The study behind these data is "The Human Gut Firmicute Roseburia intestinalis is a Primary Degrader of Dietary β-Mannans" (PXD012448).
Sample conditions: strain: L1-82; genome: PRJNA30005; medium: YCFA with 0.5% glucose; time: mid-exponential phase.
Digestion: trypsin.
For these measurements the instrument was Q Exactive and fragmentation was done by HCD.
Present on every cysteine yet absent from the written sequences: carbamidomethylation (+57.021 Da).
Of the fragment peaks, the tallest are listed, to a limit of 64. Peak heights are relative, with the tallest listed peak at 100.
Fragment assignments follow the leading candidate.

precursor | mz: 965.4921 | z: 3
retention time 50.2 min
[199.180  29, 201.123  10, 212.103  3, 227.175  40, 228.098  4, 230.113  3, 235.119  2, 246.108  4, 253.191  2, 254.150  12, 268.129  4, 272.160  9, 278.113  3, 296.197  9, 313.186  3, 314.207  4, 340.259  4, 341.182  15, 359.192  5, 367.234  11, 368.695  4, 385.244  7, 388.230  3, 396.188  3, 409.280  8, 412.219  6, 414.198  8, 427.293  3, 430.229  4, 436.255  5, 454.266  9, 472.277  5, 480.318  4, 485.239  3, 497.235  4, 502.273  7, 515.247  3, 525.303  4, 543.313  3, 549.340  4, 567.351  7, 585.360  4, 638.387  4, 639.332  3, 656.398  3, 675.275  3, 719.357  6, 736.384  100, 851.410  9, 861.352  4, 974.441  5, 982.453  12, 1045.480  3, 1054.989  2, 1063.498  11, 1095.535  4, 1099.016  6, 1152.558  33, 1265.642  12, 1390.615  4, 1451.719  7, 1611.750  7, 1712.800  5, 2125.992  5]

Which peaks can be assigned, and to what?
y3 = 388.23 | y4 = 502.27 | y5 = 639.33 | y6 = 736.38 | y6^2 = 368.70 | y7 = 851.41 | y8 = 982.45 | y9 = 1095.54 | y10 = 1152.56 | y11 = 1265.64 | y12 = 1451.72 | y13 = 1611.75 | y14 = 1712.80 | y18 = 2125.99 | y18^2 = 1063.50 | y19^2 = 1099.02 | b2 = 227.18 | b3 = 340.26 | b4 = 427.29 | b6 = 585.36 | y6-17 = 719.36 | y18-17^2 = 1054.99 | b4-18 = 409.28 | b5-18 = 480.32 | b6-18 = 567.35 | a2 = 199.18 | internal IS = 201.12 | internal TQ-18 = 212.10 | internal SAS-18 = 228.10 | internal TQ = 230.11 | internal PH = 235.12 | internal SAS = 246.11 | internal ISA-18 = 254.15 | internal ISA = 272.16 | internal LIS-18 = 296.20 | internal LIS = 314.21 | internal ISAS = 359.19 | internal LISA = 385.24 | internal PSTQ = 414.20 | internal PSTQT = 515.25 | internal PSTQTC = 675.28

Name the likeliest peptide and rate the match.
ILISASIAPSTQTCWIGIMDPHNNVR (99%)

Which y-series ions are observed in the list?
y3, y4, y5, y6, y7, y8, y9, y10, y11, y12, y13, y14, y18 and y19.